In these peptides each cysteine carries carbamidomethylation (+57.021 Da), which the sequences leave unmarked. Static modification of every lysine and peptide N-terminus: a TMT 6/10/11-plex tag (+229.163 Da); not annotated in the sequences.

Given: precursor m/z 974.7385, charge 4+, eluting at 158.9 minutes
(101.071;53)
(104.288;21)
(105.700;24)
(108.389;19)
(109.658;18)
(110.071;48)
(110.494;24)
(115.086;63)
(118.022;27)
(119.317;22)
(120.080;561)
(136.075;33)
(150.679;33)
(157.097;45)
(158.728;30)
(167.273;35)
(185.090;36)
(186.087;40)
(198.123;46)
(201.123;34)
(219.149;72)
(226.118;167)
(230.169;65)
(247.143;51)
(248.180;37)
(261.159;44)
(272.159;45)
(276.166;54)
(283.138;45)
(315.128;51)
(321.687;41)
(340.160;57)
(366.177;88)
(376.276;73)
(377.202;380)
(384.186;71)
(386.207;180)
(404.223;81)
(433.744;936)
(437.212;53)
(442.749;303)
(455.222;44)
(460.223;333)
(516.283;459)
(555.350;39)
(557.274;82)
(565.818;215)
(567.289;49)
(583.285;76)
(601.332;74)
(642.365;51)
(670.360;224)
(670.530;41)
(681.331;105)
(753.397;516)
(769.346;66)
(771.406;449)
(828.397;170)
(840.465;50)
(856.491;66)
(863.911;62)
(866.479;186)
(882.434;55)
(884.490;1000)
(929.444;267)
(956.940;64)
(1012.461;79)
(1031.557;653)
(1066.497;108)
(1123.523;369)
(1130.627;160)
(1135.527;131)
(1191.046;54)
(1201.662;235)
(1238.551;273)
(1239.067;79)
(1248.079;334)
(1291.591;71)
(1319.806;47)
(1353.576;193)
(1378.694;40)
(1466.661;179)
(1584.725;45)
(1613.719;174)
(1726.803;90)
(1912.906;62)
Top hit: DDPITLFVALSPQGTAQGELFLDDGHTFNYQTR
Posterior probability: 0.99
Other possibilities: none found
Modifications: only the fixed ones
Formula: C172[13C]4H264N43[15N]O56
Theoretical neutral mass: 3894.9267 Da
Error: -0.5 ppm
Explained intensity: 70%
Backbone bonds with an ion: 25 of 32
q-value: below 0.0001
Source protein: Glucosidase II alpha subunit (GANAB, A0ABI8ARR4)
Neutral mass: 3894.925 Da
Order not fixed by the main ion series: D1-D2, P12-Q13, G14-Q17, G18-E19, T32-R33
Matched peaks:
| m/z | ion |
|---|---|
| 101.071 | immonium Q |
| 110.071 | immonium H |
| 120.080 | immonium F |
| 136.075 | immonium Y |
| 157.097 | internal-SP-CO |
| 185.090 | internal-SP |
| 186.087 | internal-QG |
| 198.123 | internal-PQ-CO |
| 201.123 | internal-LS |
| 219.149 | internal-FV-CO |
| 226.118 | internal-PQ |
| 230.169 | cleaved tag |
| 247.143 | internal-FV |
| 261.159 | internal-LF |
| 272.159 | internal-ALS |
| 276.166 | y2 |
| 283.138 | internal-PQG |
| 315.128 | internal-QGE |
| 384.186 | internal-PQGT |
| 404.223 | y3 |
| 455.222 | internal-PQGTA |
| 460.223 | b2 |
| 557.274 | b3 |
| 567.289 | y4 |
| 583.285 | internal-PQGTAQ |
| 642.365 | a4 |
| 670.360 | b4 |
| 681.331 | y5 |
| 753.397 | b5-H2O |
| 771.406 | b5 |
| 828.397 | y6 |
| 856.491 | a6 |
| 863.911 | y14++ |
| 866.479 | b6-H2O |
| 884.490 | b6 |
| 929.444 | y7 |
| 956.940 | y16++ |
| 1012.461 | y17-NH3++ |
| 1031.557 | b7 |
| 1066.497 | y8 |
| 1123.523 | y9 |
| 1130.627 | b8 |
| 1135.527 | y20++ |
| 1191.046 | y21-NH3++ |
| 1201.662 | b9 |
| 1238.551 | y10 |
| 1239.067 | y22-H2O++ |
| 1248.079 | y22++ |
| 1291.591 | y23++ |
| 1353.576 | y11 |
| 1466.661 | y12 |
| 1613.719 | y13 |
| 1726.803 | y14 |

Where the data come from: Sample from Felis catus. The sample: material: kidney cortex. The protein sample was treated with trypsin for digestion. Spectra from Orbitrap Fusion Lumos.